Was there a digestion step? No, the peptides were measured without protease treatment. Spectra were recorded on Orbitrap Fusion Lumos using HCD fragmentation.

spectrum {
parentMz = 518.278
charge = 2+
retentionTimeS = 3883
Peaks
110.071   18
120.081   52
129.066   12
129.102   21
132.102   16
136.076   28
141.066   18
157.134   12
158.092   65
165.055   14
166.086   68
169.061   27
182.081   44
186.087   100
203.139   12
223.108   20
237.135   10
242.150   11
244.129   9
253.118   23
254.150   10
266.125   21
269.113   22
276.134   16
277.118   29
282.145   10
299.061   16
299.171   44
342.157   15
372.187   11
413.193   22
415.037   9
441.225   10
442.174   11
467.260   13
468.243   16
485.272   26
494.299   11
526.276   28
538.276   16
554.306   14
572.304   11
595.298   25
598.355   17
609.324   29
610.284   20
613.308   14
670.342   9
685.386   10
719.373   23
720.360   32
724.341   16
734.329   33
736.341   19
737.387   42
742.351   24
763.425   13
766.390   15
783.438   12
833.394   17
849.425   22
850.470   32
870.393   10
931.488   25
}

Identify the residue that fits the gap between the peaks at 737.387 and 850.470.
The difference is 113.083, which corresponds to leucine or isoleucine (L/I), residue mass 113.084.

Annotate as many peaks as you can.
166.086 [y1] | 253.118 [y2] | 494.299 [y4] | 609.324 [y5] | 737.387 [y6] | 850.470 [y7] | 186.087 [b2] | 299.171 [b3] | 783.438 [b7] | 719.373 [y6-H2O] | 720.360 [y6-NH3] | 169.061 [b2-NH3] | 282.145 [b3-NH3] | 158.092 [a2] | 242.150 [internal IQ] | 244.129 [internal DK] | 372.187 [internal QDK] | 485.272 [internal IQDK] | 120.081 [imm(F)]

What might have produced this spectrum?
- NAIQDKLSF, 0.99

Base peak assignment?
m/z 186.087: b2, the first 2 residues (NA), charge 1+.